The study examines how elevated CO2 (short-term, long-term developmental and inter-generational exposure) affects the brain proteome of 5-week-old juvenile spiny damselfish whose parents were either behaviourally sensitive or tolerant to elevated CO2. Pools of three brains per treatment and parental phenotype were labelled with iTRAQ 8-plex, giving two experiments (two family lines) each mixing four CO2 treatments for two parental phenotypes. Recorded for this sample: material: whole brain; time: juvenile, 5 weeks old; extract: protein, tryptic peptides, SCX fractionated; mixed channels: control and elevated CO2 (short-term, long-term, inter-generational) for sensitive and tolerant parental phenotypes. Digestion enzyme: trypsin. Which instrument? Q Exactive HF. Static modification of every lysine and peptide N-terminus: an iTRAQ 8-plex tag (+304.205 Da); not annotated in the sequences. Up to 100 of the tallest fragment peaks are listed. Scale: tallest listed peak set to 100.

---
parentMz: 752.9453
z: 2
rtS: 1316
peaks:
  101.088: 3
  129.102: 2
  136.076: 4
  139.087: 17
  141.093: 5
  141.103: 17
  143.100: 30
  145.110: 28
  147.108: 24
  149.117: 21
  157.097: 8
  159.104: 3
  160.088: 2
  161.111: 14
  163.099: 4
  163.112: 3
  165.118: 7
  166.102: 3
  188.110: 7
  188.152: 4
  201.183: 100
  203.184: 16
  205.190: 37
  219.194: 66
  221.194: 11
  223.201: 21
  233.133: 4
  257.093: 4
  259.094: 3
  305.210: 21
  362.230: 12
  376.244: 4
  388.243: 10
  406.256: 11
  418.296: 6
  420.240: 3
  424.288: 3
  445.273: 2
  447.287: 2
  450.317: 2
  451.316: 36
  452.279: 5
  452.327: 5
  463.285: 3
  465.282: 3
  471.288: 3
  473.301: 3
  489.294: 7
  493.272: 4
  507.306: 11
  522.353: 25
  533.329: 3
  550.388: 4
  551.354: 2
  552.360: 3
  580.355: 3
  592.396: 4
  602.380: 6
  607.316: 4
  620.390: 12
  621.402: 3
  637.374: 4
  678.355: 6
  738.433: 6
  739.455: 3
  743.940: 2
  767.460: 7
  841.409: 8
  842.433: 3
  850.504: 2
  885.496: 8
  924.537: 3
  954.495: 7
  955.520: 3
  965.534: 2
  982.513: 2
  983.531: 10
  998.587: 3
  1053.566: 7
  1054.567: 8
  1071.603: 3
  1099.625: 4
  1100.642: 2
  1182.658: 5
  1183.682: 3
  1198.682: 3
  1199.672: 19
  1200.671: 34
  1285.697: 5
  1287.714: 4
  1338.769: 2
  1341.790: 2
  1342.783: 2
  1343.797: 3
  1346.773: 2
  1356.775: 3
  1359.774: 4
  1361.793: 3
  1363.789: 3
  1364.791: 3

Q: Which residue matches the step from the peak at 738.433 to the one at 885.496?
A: For a gap of 147.063, the match is phenylalanine (F), with residue mass 147.068.

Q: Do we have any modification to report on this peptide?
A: Negative.

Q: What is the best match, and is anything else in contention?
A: {"TTIFTDAK": "confident, 99%"}

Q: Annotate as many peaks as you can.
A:
305.21 → whole tag
406.26 → b1
451.32 → y1
489.29 → b2-H2O
507.31 → b2
522.35 → y2
592.40 → a3
602.38 → b3-H2O
620.39 → b3
637.37 → y3
738.43 → y4
743.94 → prec-H2O^2+
767.46 → b4
885.50 → y5
983.53 → b6
998.59 → y6
1054.57 → b7
1099.63 → y7

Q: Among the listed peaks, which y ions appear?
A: y1, y2, y3, y4, y5, y6 and y7.

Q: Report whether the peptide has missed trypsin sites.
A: No, none.